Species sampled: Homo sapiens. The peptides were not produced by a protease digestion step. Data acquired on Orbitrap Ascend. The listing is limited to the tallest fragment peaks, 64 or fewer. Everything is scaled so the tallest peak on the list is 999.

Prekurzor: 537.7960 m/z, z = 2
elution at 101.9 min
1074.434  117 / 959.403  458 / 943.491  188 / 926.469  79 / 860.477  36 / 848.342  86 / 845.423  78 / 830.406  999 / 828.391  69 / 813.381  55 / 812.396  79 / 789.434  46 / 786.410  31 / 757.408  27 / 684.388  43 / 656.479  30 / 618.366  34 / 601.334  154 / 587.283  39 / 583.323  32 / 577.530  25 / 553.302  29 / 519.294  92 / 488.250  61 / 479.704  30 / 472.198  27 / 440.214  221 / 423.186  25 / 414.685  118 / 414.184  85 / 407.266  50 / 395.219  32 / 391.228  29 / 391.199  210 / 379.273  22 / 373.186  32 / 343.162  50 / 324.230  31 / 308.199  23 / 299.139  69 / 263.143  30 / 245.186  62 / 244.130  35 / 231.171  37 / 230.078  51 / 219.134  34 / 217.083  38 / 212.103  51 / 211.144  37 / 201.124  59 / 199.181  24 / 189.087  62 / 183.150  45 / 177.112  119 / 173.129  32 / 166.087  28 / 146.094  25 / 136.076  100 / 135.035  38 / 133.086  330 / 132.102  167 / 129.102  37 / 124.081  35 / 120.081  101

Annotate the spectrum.
y1 = 132.102 | y2 = 245.186 | y6 = 684.388 | b2 = 244.130 | b3 = 391.199 | b4 = 488.250 | b5 = 601.334 | b7 = 830.406 | b8 = 943.491 | b3-H2O = 373.186 | b5-H2O = 583.323 | b7-H2O = 812.396 | b7-NH3 = 813.381 | b8-NH3 = 926.469 | internal PL-CO = 183.150 | internal PL = 211.144 | internal ND = 230.078 | internal LND = 343.162 | internal PLND = 440.214 | internal PLNDL = 553.302 | imm. F = 120.081

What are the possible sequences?
KDFPLNDLL
Assignment confidence: confident, 99%

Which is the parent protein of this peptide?
Cytoplasmic dynein 1 heavy chain 1 (DYNC1H1, Q14204), residues 337 to 345.